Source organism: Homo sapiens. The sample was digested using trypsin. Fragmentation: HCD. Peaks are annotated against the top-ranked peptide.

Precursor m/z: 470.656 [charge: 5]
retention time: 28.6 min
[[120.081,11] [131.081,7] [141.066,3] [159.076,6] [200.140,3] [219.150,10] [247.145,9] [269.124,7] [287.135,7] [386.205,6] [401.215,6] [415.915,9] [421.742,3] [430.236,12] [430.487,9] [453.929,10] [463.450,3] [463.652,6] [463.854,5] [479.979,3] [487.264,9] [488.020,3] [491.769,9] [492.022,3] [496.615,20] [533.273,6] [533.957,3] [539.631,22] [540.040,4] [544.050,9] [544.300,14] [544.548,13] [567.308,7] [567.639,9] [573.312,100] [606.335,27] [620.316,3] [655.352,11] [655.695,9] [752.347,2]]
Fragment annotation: y11^3 415.915, y12^3 453.929, y13^3 496.615, y14^3 539.631, y15^3 573.312, y16^3 606.335, y17^3 655.352, b2 159.076, b3 287.135, b4 386.205, b5 533.273, b2-H2O 141.066, b3-H2O 269.124, a2 131.081, int VF-CO 219.150, int VF 247.145, imm(F) 120.081
Candidates:
1. GTQVFVTEQNPRPPKNRPAGR, probability 90%
Mods: none
Theoretical neutral mass: 2348.2462 Da
Share of listed intensity explained: 65%
Backbone bonds with an ion: 9 of 20
Measured neutral mass: 2348.244 Da